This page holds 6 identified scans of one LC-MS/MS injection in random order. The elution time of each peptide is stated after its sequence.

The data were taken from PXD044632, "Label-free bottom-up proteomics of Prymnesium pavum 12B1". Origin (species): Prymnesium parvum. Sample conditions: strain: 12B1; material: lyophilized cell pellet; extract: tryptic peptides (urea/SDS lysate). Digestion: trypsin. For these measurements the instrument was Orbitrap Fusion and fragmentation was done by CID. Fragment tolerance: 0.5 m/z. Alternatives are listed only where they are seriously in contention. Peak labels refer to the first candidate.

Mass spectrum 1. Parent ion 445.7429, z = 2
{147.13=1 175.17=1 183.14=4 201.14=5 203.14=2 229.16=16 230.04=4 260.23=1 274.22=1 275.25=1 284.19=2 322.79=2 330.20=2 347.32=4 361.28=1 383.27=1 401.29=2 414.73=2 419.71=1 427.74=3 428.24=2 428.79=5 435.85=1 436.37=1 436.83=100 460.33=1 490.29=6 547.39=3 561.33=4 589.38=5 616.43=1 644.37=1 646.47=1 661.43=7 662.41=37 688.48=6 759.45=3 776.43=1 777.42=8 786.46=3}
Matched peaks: 147.13 (y1 +K); 260.23 (y2 +I); 361.28 (y3 +T); 490.29 (y4 +E); 561.33 (y5 +A); 662.41 (y6 +T); 777.42 (y7 +D); 229.16 (b2 +ID); 330.20 (b3 +T); 401.29 (b4 +A); 759.45 (y7-H2O); 201.14 (a2); 436.83 (p-H2O^2)
Interpretation: IDTAETIK
ID confidence: 99%
Recorded at 29.0 min

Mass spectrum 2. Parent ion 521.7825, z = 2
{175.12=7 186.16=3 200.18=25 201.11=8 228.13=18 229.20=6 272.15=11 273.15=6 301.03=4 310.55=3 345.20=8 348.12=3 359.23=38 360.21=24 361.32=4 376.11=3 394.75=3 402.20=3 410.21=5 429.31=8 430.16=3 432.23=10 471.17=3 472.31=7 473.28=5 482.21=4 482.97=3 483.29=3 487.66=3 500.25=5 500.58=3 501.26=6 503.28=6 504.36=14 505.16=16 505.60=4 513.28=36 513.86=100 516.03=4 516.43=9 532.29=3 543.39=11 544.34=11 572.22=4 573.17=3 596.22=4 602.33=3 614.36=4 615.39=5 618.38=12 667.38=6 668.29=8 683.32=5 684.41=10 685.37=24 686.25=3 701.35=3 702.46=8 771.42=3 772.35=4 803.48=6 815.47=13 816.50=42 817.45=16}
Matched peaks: 175.12 (y1 +R); 359.23 (y3 +SP); 472.31 (y4 +I); 543.39 (y5 +A); 614.36 (y6 +A); 701.35 (y7 +S); 815.47 (y8 +N); 228.13 (b2 +NI); 429.31 (b4 +NS); 500.25 (b5 +A); 684.41 (b7 +AI); 771.42 (b8 +S); 683.32 (y7-H2O); 482.21 (b5-H2O); 667.38 (b7-NH3); 200.18 (a2); 272.15 (y2 or y5^2); 430.16 (b4 isotope)
Interpretation: NINSAAISPR
ID confidence: 99%
Recorded at 35.9 min

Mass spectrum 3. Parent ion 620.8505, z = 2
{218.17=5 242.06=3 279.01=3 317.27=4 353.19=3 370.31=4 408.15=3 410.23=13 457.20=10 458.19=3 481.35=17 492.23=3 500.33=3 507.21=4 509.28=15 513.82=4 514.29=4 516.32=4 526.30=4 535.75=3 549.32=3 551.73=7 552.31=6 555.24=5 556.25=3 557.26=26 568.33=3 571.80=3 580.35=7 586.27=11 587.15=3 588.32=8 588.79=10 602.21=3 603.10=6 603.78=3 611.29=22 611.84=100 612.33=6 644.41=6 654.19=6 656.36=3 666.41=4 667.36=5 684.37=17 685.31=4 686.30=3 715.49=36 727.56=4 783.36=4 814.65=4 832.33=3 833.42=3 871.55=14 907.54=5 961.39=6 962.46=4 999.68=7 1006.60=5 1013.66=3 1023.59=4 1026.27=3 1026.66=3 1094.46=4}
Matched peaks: 218.17 (y2 +AK); 317.27 (y3 +V); 516.32 (y5 +QA); 644.41 (y6 +Q); 715.49 (y7 +A); 871.55 (y9 +GV); 999.68 (y10 +Q); 500.33 (y10^2); 557.26 (y11^2 +L); 526.30 (b5); 1023.59 (b10); 353.19 (b3-NH3); 410.23 (b4-NH3); 509.28 (b5-NH3); 580.35 (b6-NH3); 907.54 (b9-NH3); 1006.60 (b10-NH3); 611.84 (p-H2O^2)
Interpretation: QLQGVAQQAVAK
ID confidence: 99%
Recorded at 38.9 min

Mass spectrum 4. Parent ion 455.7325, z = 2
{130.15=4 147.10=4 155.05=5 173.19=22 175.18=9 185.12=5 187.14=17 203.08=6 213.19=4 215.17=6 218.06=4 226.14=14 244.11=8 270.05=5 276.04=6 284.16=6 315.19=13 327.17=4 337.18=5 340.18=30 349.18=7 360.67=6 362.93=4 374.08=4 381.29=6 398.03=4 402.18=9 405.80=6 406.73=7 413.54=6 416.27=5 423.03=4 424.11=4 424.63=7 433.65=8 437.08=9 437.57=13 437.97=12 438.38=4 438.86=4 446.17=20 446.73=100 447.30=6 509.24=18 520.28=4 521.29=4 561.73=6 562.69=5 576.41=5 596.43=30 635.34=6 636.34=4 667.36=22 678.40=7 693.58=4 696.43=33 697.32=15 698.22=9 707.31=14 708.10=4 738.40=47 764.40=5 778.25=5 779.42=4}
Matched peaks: 147.10 (y1 +K); 381.29 (y3 +YA); 509.24 (y5 +GA); 596.43 (y6 +S); 667.36 (y7 +A); 738.40 (y8 +A); 173.19 (b2 +AT); 244.11 (b3 +A); 315.19 (b4 +A); 402.18 (b5 +S); 764.40 (b9); 130.15 (y1-NH3); 155.05 (b2-H2O); 226.14 (b3-H2O); 446.73 (p-H2O^2)
Interpretation: ATAASGAYAK
ID confidence: 99%
Recorded at 9.6 min

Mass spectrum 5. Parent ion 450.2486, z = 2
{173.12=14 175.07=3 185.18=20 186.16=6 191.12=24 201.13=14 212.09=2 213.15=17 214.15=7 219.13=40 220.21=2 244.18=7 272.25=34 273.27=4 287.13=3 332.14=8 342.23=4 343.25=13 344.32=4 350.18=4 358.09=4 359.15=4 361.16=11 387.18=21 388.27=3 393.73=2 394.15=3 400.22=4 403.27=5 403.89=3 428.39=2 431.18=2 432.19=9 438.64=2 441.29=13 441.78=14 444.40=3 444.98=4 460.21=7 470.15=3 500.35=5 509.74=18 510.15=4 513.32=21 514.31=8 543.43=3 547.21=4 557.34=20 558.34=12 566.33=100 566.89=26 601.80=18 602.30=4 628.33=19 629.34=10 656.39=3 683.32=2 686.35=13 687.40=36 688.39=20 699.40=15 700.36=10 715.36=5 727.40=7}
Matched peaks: 175.07 (y1 +R); 387.18 (y3 +DP); 500.35 (y4 +I); 557.34 (y5 +G); 699.40 (y7 +AA); 201.13 (b2 +SL); 343.25 (b4 +AA); 400.22 (b5 +G); 513.32 (b6 +I); 173.12 (a2); 244.18 (a3); 272.25 (y2 or b3); 628.33 (y6 or b7); 441.29 (p-H2O^2); 388.27 (y3 isotope); 514.31 (b6 isotope)
Interpretation: SLAAGIDPR
ID confidence: 99%
Recorded at 45.8 min

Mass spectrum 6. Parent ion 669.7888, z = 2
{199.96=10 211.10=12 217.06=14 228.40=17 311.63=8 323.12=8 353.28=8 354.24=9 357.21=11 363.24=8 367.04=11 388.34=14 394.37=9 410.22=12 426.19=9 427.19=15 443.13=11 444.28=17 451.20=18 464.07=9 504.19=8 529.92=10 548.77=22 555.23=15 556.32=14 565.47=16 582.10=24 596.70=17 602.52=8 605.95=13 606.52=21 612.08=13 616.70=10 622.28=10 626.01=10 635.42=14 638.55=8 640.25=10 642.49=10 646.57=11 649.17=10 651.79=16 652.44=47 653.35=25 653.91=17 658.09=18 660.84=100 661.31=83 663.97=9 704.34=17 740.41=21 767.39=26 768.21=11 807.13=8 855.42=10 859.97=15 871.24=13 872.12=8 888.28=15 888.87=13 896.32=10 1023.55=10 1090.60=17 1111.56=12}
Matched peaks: 451.20 (y3 +M[+15.9949]ER); 582.10 (y4 +M); 767.39 (y6 +GQ); 1111.56 (y9 +SEQ); 605.95 (y10^2 +V); 444.28 (b4); 888.28 (b8); 211.10 (b2-NH3); 426.19 (b4-H2O); 427.19 (b4-NH3); 555.23 (b5-NH3); 740.41 (b7-NH3); 660.84 (p-H2O^2); 768.21 (y6 isotope)
Interpretation: QVSEQGQMM[+15.9949]ER
ID confidence: 98%
Recorded at 21.6 min